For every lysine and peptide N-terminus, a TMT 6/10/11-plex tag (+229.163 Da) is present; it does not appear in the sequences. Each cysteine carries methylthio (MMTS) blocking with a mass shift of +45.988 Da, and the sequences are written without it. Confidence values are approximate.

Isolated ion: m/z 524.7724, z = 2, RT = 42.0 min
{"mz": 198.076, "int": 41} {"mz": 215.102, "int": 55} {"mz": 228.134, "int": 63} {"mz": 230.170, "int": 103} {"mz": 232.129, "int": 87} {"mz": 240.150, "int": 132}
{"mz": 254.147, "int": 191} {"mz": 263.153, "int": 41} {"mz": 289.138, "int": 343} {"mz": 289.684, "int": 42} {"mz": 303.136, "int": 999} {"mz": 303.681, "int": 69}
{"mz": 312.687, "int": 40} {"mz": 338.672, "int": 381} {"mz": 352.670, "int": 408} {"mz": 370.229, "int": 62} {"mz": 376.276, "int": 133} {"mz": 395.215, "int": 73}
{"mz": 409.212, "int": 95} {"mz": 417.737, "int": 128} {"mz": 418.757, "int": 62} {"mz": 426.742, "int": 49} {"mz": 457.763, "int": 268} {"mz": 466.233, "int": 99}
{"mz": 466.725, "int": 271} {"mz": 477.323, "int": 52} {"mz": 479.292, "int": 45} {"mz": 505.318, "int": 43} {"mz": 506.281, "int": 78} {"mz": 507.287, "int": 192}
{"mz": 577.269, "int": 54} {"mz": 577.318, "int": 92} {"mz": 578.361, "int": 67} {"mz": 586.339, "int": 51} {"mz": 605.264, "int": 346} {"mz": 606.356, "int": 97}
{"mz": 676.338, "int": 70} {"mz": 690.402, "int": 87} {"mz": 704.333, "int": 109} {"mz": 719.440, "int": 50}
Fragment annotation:
y(2) 232.129
b(3) 605.264
b(4) 704.333
b(4)^2 352.670
b(5)^2 409.212
b(6)^2 466.233
y(2)-NH3 215.102
b(2)-H3PO4 370.229
b(3)-H3PO4 507.287
b(4)-H3PO4 606.356
b(4)-H3PO4^2 303.681
b(5)-H3PO4 719.440
a(3) 577.269
a(4) 676.338
tag ion 230.170
Match: S[Phospho]AHVLNV
Estimated confidence: near certain
Mods: phosphorylation on S1
Chemical formula: C40[13C]4H75N11[15N]O15P
Theoretical neutral mass: 1047.5317 Da
Mass error: -1.4 ppm
Share of listed intensity explained: 33%
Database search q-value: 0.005
Protein's organism: Mus musculus
Specificity: one end was not made by the enzyme

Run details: The material is from Mus musculus. Recorded for this sample: strain: C57BL/6J; material: quadriceps muscle; extract: TiO2 phosphopeptide enrichment (acetyl-lysine flow-through); sex: male; mixed groups: young, aged, aged + Corylin, pooled reference. Digestion protease: trypsin. Tandem mass spectra were obtained on Orbitrap Fusion Lumos.